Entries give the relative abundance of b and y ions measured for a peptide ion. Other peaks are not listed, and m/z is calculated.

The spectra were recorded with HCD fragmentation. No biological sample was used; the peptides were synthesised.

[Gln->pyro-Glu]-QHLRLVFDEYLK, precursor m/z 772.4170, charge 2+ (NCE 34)
147.113 / 56 "y1+"; 249.098 / 13 "b2+"; 260.197 / 44 "y2+"; 362.182 / 6 "b3+";
365.722 / 8 "b6++"; 423.260 / 17 "y3+"; 439.256 / 4 "b7++"; 496.769 / 33 "b8++";
518.283 / 10 "b4+"; 552.303 / 20 "y4+"; 561.291 / 23 "b9++"; 631.367 / 12 "b5+";
642.822 / 3 "b10++"; 667.330 / 4 "y5+"; 730.436 / 33 "b6+"; 814.398 / 7 "y6+";
877.504 / 13 "b7+"; 913.467 / 3 "y7+"; 992.531 / 76 "b8+"; 1026.551 / 3 "y8+";
1121.574 / 100 "b9+"; 1284.637 / 54 "b10+"; 1397.721 / 21 "b11+"

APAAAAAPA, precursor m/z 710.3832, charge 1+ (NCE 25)
187.108 / 4 "y2+"; 240.134 / 6 "b3+"; 258.145 / 1 "y3+"; 311.171 / 10 "b4+";
382.208 / 16 "b5+"; 453.246 / 48 "b6+"; 524.283 / 100 "b7+"; 621.336 / 2 "b8+"

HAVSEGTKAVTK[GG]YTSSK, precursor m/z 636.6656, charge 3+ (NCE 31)
147.113 / 14 "y1+"; 209.103 / 68 "b2+"; 234.145 / 12 "y2+"; 308.172 / 16 "b3+";
321.177 / 13 "y3+"; 422.225 / 11 "y4+"; 441.227 / 31 "b9++"; 490.762 / 22 "b10++";
524.246 / 7 "b5+"; 585.288 / 15 "y5+"; 613.841 / 14 "y10++"; 682.315 / 23 "b7+";
692.875 / 13 "y12++"; 757.396 / 7 "y13++"; 800.912 / 31 "y14++"; 810.410 / 10 "b8+";
827.426 / 18 "y6+"; 837.926 / 10 "b15++"; 850.447 / 100 "y15++"; 881.448 / 9 "b9+";
885.965 / 57 "y16++"; 928.473 / 56 "y7+"; 1027.542 / 24 "y8+"; 1098.579 / 29 "y9+"

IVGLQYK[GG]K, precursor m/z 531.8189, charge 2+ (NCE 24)
147.113 / 30 "y1+"; 213.160 / 42 "b2+"; 270.181 / 13 "b3+"; 340.690 / 2 "y4++";
383.265 / 5 "b4+"; 389.251 / 11 "y2+"; 397.232 / 2 "y5++"; 425.743 / 10 "y6++";
475.277 / 27 "y7++"; 511.324 / 3 "b5+"; 552.314 / 14 "y3+"; 680.373 / 20 "y4+";
793.457 / 7 "y5+"; 850.478 / 100 "y6+"; 916.525 / 12 "b7+"; 949.547 / 11 "y7+"

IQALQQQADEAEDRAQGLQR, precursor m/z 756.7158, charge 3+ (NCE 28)
175.119 / 2 "y1+"; 242.150 / 39 "b2+"; 313.187 / 32 "b3+"; 414.744 / 1 "y7++";
426.271 / 7 "b4+"; 472.257 / 2 "y8++"; 554.330 / 1 "b5+"; 572.297 / 5 "y10++";
636.818 / 11 "y11++"; 694.332 / 7 "y12++"; 729.850 / 16 "y13++"; 793.880 / 20 "y14++";
857.909 / 36 "y15++"; 921.938 / 45 "y16++"; 978.480 / 34 "y17++"; 1013.999 / 100 "y18++";
1078.028 / 4 "y19++"

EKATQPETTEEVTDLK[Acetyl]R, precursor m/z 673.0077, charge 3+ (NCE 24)
175.119 / 9 "y1+"; 329.182 / 1 "b3+"; 337.695 / 15 "y5++"; 345.224 / 10 "y2+";
387.229 / 10 "y6++"; 430.230 / 1 "b4+"; 443.219 / 1 "b8++"; 451.751 / 3 "y7++";
458.309 / 12 "y3+"; 493.743 / 1 "b9++"; 516.272 / 2 "y8++"; 558.288 / 25 "b5+";
566.796 / 2 "y9++"; 573.336 / 37 "y4+"; 622.786 / 32 "b11++"; 655.341 / 2 "b6+";
674.383 / 100 "y5+"; 722.844 / 6 "b13++"; 730.367 / 39 "y12++"; 773.452 / 35 "y6+";
780.357 / 3 "b14++"; 784.384 / 6 "b7+"; 885.431 / 3 "b8+"; 902.494 / 25 "y7+";
986.479 / 4 "b9+"; 1031.537 / 9 "y8+"; 1115.521 / 11 "b10+"; 1132.584 / 4 "y9+";
1233.632 / 2 "y10+"; 1244.564 / 17 "b11+"; 1343.633 / 4 "b12+"

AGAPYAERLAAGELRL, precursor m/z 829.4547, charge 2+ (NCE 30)
200.103 / 8 "b3+"; 288.203 / 20 "y2+"; 297.156 / 8 "b4+"; 401.287 / 100 "y3+";
460.219 / 8 "b5+"; 499.809 / 36 "y9++"; 531.256 / 4 "b6+"; 587.351 / 8 "y5+";
629.315 / 8 "b13++"; 658.388 / 8 "y6+"; 729.425 / 16 "y7+"; 729.907 / 12 "y13++";
763.907 / 48 "b15++"; 765.425 / 8 "y14++"; 816.400 / 8 "b8+"; 842.509 / 16 "y8+";
929.484 / 4 "b9+"; 1000.521 / 8 "b10+"; 1071.558 / 8 "b11+"; 1128.580 / 8 "b12+";
1257.622 / 56 "b13+"; 1370.706 / 8 "b14+"

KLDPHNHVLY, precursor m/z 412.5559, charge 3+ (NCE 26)
182.081 / 66 "y1+"; 242.186 / 4 "b2+"; 295.165 / 43 "y2+"; 296.166 / 7 "b5++";
353.188 / 2 "b6++"; 357.213 / 90 "b3+"; 391.701 / 7 "y6++"; 421.717 / 65 "b7++";
440.227 / 100 "y7++"; 471.251 / 63 "b8++"; 497.741 / 2 "y8++"; 527.793 / 24 "b9++";
531.293 / 1 "y4+"; 554.283 / 4 "y9++"; 591.325 / 1 "b5+"; 645.336 / 4 "y5+";
705.368 / 3 "b6+"; 782.394 / 3 "y6+"; 842.427 / 7 "b7+"